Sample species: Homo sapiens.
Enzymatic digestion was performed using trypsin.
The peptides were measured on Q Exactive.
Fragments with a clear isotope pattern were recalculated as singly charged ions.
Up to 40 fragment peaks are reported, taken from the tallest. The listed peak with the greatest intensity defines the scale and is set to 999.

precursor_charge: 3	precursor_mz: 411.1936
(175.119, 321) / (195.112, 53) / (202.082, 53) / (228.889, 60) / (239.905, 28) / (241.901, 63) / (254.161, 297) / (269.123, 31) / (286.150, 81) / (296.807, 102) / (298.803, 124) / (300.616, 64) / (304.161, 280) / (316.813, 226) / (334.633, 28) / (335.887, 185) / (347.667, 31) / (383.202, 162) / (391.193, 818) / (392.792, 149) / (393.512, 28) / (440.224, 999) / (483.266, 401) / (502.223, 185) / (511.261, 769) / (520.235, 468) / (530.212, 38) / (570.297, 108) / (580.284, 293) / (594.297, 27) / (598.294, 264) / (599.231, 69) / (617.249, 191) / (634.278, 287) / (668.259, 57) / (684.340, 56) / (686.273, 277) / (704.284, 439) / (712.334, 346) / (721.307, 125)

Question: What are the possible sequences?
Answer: RPEGASNESER (very strong)

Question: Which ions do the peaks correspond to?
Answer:
mz,ion
175.119,y1
202.082,SN internal
254.161,b2
286.150,y2-H2O
304.161,y2
347.667,b7-H2O 2+
383.202,b3
391.193,y3
440.224,b4
483.266,a5
502.223,y4-H2O
511.261,b5
520.235,y4
570.297,a6
580.284,b6-H2O
598.294,b6
617.249,y5-NH3
634.278,y5
684.340,a7
704.284,y6-NH3
712.334,b7
721.307,y6

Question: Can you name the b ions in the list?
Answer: b2, b3, b4, b5, b6 and b7.

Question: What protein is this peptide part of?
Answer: Peroxisomal membrane protein PEX14 (PEX14, O75381), residues 366 to 376.